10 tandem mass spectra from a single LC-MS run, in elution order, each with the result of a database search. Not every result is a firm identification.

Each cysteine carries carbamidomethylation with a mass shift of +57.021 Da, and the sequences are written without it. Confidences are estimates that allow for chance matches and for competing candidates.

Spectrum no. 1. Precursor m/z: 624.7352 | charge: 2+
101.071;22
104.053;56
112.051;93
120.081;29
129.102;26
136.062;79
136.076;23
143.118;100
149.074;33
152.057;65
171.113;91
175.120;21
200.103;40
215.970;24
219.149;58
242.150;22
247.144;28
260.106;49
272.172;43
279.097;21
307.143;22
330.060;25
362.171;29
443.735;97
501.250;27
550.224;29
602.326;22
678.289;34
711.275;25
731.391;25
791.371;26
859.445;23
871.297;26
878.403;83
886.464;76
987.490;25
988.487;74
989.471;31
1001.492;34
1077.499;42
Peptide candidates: {"YDVCSCSDSR": "90%"}
Elemental formula: C47H73N15O21S2
Calculated monoisotopic mass: 1247.4547 Da
Explained intensity: 7%
Ion assignments:
- 871.30: y(7)
- 711.28: y(6)
- 136.08: immonium Y
- 175.12: y(1)
- 279.10: b(2)

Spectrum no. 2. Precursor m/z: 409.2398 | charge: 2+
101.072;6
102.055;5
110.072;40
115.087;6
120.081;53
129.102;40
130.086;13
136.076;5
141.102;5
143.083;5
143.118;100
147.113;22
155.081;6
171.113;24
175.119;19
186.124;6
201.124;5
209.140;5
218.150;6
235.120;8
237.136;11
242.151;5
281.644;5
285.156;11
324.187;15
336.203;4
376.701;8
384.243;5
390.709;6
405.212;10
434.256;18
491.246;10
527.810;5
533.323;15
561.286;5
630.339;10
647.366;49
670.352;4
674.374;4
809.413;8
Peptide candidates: {"IGNVMRK": "90%"}
Elemental formula: C34H64N12O9S
Calculated monoisotopic mass: 816.4640 Da
Explained intensity: 54%
Ion assignments:
- 143.12: a(2)
- 647.37: y(5)
- 129.10: y(1)-H2O
- 171.11: b(2)
- 147.11: y(1)
- 434.26: y(3)
- 533.32: y(4)
- 324.19: y(5) 2+
- 130.09: y(1)-NH3
- 285.16: b(3)
- 630.34: y(5)-NH3

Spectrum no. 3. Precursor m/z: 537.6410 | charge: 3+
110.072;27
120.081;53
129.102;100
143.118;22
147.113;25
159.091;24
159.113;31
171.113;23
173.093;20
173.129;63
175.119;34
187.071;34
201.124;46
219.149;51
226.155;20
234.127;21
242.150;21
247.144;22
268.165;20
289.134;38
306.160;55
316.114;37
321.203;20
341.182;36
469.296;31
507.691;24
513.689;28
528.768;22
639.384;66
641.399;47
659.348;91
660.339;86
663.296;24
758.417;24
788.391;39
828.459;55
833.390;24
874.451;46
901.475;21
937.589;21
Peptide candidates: {"WFPKDPAKPVVAQK": "90%"}
Elemental formula: C78H119N19O18
Calculated monoisotopic mass: 1609.8980 Da
Explained intensity: 32%
Ion assignments:
- 129.10: y(1)-H2O
- 639.38: y(12) 2+
- 306.16: a(2)
- 120.08: immonium F
- 641.40: y(6)
- 341.18: int(PKD)
- 469.30: y(9) 2+
- 147.11: y(1)
- 159.09: immonium W
- 937.59: y(9)
- 321.20: y(6) 2+

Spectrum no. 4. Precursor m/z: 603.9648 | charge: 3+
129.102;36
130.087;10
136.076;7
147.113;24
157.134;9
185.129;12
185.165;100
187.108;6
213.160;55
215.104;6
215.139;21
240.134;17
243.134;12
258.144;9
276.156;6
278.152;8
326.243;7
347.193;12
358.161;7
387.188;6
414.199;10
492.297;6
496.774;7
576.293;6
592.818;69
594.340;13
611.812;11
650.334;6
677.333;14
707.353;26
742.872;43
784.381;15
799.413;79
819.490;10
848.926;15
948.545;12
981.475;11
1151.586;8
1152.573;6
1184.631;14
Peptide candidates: {"IEDVMAGLSANKENYR": "90%"}
Elemental formula: C76H124N22O27S
Calculated monoisotopic mass: 1808.8727 Da
Explained intensity: 15%
Ion assignments:
- 215.14: a(2)
- 784.38: y(14) 2+
- 677.33: y(12) 2+
- 243.13: b(2)
- 611.81: y(11) 2+
- 981.48: y(8)
- 1151.59: y(10)
- 358.16: b(3)
- 136.08: immonium Y
- 576.29: y(10) 2+

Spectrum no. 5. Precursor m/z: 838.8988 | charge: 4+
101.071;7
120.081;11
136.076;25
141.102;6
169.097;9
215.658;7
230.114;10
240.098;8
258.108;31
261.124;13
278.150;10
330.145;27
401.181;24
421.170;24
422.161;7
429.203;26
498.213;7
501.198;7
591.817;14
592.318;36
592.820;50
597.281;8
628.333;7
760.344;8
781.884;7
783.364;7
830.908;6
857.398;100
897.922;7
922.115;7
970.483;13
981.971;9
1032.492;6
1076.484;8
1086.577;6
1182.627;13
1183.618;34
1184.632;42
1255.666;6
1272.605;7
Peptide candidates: {"QEYPAPSPVNSHVSSHSLYSSQLPYVCYR": "90%"}
Elemental formula: C149H218N40O47S
Calculated monoisotopic mass: 3351.5619 Da
Explained intensity: 49%
Ion assignments:
- 857.40: y(6)
- 258.11: b(2)
- 429.20: y(6) 2+
- 136.08: immonium Y
- 421.17: b(3)
- 970.48: y(7)
- 261.12: int(YP)
- 230.11: a(2)
- 169.10: int(PA)
- 597.28: y(4)
- 760.34: y(5)
- 240.10: b(2)-H2O
- 501.20: b(4)-NH3
- 1272.61: y(10)
- 101.07: a(1)
- 498.21: y(3)
- 922.12: y(24) 3+
- 1032.49: y(27) 3+
- 141.10: int(PA-CO)

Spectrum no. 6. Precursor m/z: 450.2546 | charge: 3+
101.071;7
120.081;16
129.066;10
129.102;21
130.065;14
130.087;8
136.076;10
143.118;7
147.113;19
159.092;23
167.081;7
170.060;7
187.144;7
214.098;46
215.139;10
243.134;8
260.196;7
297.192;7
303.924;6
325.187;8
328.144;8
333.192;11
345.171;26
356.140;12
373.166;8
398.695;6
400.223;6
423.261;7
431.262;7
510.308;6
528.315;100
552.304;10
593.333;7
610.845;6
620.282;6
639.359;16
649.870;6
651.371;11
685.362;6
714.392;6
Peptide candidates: {"AGNLDKVVEYLK": "99%"}
Elemental formula: C61H101N15O19
Calculated monoisotopic mass: 1347.7398 Da
Explained intensity: 27%
Ion assignments:
- 129.10: y(1)-H2O
- 147.11: y(1)
- 639.36: y(11) 2+
- 651.37: y(5)
- 136.08: immonium Y
- 129.07: b(2)
- 552.30: y(4)
- 130.09: y(1)-NH3
- 101.07: a(2)
- 260.20: y(2)
- 431.26: y(7)-NH3 2+
- 423.26: y(3)
- 610.85: y(10) 2+

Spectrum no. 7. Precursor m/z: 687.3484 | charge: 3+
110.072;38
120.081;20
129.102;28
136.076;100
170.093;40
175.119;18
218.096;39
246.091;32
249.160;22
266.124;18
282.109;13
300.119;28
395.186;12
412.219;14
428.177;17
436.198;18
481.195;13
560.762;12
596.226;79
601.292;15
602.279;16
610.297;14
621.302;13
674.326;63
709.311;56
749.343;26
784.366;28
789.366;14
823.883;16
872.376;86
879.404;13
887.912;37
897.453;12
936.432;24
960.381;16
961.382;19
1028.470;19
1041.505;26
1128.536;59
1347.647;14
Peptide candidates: {"MKINVTGIPDELSEEQTR": "60%"}
Ion assignments:
- 749.34: y(6)
- 175.12: y(1)
- 602.28: y(10) 2+
Probably mixed in: HQGSELHFPSVQPSDAGVYICTCR/4 at m/z 687.07, with b(2) 266.12, y(3) 436.20, y(4) 596.23, y(5) 709.31, b(7) 789.37, y(6) 872.38, b(8) 936.43, y(8) 1028.47, b(12) 1347.65

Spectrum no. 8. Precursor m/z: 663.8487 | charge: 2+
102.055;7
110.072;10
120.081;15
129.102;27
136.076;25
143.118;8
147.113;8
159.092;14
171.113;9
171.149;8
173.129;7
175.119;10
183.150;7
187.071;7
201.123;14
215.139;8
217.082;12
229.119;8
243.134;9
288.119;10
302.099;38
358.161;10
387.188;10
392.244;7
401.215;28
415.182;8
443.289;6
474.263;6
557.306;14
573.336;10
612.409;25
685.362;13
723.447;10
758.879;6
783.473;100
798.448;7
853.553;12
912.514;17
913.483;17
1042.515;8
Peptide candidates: {"ADDLEPIVELGR": "99%"}
Elemental formula: C57H95N15O21
Calculated monoisotopic mass: 1325.6827 Da
Explained intensity: 40%
Ion assignments:
- 783.47: y(7)
- 302.10: b(3)
- 912.51: y(8)
- 387.19: a(4)
- 175.12: y(1)
- 358.16: int(DLE)
- 573.34: y(5)
- 415.18: b(4)
- 102.06: immonium E
- 187.07: b(2)
- 392.24: y(7) 2+
- 474.26: y(4)

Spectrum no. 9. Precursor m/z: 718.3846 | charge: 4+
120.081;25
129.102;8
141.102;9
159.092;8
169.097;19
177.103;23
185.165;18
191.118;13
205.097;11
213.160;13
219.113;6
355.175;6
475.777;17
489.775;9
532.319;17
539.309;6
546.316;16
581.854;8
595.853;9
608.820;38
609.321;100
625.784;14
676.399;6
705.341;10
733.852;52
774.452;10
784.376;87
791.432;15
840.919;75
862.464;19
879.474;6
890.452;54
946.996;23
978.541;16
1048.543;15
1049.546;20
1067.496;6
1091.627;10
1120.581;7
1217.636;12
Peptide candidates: {"GFFKKGDVVIVLTGWRPGSGFTNTMR": "90%"}
Elemental formula: C132H204N36O34S
Calculated monoisotopic mass: 2869.5061 Da
Explained intensity: 56%
Ion assignments:
- 784.38: y(14) 2+
- 840.92: y(15) 2+
- 890.45: y(16) 2+
- 733.85: y(13) 2+
- 120.08: immonium F
- 177.10: a(2)
- 947.00: y(17) 2+
- 185.17: int(VI-CO)
- 546.32: b(10) 2+
- 978.54: b(9)
- 213.16: int(VI)
- 205.10: b(2)
- 705.34: y(12) 2+
- 1091.63: b(10)
- 489.78: b(9) 2+
- 595.85: b(11) 2+
- 159.09: immonium W
- 879.47: b(8)
- 1067.50: y(10)
Probably mixed in: AFPAWADTSILSR/2 at m/z 717.87, with b(2) 219.11, y(6) 676.40, y(7) 791.43, y(8) 862.46, y(9) 1048.54

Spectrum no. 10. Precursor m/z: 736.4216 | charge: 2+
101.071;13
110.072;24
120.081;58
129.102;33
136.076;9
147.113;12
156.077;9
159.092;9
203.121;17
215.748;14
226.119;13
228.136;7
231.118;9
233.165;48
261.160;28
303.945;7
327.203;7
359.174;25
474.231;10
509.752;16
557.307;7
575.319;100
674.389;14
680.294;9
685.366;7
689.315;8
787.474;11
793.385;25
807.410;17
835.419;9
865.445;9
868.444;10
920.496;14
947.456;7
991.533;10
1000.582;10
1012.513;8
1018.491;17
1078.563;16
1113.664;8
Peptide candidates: {"MVQLNVLVPPSFK": "99%"}
Elemental formula: C69H114N16O17S
Calculated monoisotopic mass: 1470.8269 Da
Explained intensity: 50%
Ion assignments:
- 575.32: y(5)
- 120.08: immonium F
- 129.10: y(1)-H2O
- 359.17: b(3)
- 203.12: a(2)
- 674.39: y(6)
- 101.07: immonium Q
- 147.11: y(1)
- 787.47: y(7)
- 1000.58: y(9)
- 231.12: b(2)
- 1113.66: y(10)
- 228.14: int(VQ)
- 327.20: int(LNV)
- 685.37: b(6)
- 557.31: y(5)-H2O

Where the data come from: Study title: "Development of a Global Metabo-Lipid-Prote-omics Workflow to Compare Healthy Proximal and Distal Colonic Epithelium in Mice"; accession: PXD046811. Species of origin: Mus musculus. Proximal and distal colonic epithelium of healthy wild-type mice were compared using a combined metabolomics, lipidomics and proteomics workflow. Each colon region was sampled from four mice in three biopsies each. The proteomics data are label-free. Proteolytic enzyme: trypsin. These are HCD spectra acquired on Q Exactive HF-X.